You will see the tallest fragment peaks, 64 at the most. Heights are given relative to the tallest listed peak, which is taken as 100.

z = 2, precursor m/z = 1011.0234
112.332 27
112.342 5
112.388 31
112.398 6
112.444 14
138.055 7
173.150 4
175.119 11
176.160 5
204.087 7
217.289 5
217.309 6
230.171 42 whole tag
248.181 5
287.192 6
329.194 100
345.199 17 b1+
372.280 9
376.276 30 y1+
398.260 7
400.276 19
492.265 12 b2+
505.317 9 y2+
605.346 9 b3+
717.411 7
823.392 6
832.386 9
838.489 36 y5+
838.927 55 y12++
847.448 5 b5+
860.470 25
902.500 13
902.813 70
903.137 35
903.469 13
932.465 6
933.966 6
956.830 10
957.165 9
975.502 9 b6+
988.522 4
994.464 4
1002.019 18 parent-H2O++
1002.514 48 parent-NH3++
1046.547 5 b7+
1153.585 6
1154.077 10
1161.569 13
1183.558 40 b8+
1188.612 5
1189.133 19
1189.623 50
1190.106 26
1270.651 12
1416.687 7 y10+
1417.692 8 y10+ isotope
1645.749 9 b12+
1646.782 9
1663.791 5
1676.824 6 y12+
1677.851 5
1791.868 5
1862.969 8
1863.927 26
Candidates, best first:
1. [+229.1629]-DFINQQADAYVEK[+229.1629] with a sodium ion in place of a proton (+21.982 Da); the site is not settled (confidence 0.90)
Source protein: Secretogranin-3 (Scg3, P47868)
Organism: Rattus norvegicus

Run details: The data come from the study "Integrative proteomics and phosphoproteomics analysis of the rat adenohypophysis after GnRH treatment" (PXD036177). Taxonomy: Rattus norvegicus. Proteolysis was carried out with trypsin. Setup: Q Exactive HF, HCD.